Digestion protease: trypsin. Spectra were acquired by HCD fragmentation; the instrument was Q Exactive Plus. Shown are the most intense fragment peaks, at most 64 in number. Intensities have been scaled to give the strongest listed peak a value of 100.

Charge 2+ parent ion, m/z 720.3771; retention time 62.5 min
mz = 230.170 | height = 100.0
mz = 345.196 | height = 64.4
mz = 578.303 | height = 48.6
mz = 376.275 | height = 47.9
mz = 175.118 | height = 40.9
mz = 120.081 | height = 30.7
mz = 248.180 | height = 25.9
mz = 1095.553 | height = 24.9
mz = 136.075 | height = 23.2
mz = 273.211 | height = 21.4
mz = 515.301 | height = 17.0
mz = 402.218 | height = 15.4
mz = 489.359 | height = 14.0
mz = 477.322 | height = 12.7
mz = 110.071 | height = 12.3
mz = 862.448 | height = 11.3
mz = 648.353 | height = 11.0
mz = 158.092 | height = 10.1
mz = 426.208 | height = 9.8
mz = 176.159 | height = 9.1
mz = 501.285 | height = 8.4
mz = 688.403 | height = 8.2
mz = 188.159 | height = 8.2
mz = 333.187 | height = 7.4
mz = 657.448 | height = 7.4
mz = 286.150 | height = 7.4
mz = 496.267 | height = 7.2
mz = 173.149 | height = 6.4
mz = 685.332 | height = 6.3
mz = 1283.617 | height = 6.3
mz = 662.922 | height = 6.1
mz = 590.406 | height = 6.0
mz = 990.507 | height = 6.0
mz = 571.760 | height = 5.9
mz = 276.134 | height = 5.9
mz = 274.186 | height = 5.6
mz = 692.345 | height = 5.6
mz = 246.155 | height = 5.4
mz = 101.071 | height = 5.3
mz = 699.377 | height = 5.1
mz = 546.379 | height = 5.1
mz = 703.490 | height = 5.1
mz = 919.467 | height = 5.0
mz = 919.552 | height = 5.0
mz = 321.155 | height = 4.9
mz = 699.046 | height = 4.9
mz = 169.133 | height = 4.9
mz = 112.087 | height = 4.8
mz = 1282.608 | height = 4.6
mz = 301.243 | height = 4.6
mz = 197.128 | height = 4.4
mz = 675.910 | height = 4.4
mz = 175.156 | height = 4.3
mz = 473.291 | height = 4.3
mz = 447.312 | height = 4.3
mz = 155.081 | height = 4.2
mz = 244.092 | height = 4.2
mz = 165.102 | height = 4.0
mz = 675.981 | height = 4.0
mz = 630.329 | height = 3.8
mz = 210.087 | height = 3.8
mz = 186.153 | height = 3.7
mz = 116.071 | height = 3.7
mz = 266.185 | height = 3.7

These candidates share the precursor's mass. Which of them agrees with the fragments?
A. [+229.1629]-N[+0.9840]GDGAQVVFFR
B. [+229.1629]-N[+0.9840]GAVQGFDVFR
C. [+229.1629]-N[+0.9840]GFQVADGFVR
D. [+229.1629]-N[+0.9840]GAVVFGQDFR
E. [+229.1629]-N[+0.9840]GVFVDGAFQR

Option E. b and y ion matches: 4 for A, 4 for B, 5 for C, 4 for D and 10 for E.

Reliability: secure, 99%
Ion assignments: 101.071 is immonium Q, 112.087 is immonium R-NH3, 120.081 is immonium F, 158.092 is y1-NH3, 175.118 is y1, 230.170 is intact tag, 244.092 is internal DGA, 276.134 is internal GAF, 286.150 is y2-NH3, 345.196 is b1, 402.218 is b2, 473.291 is a3, 501.285 is b3, 578.303 is y5, 648.353 is b4, 862.448 is b6, 919.467 is b7, 990.507 is b8, 1095.553 is y10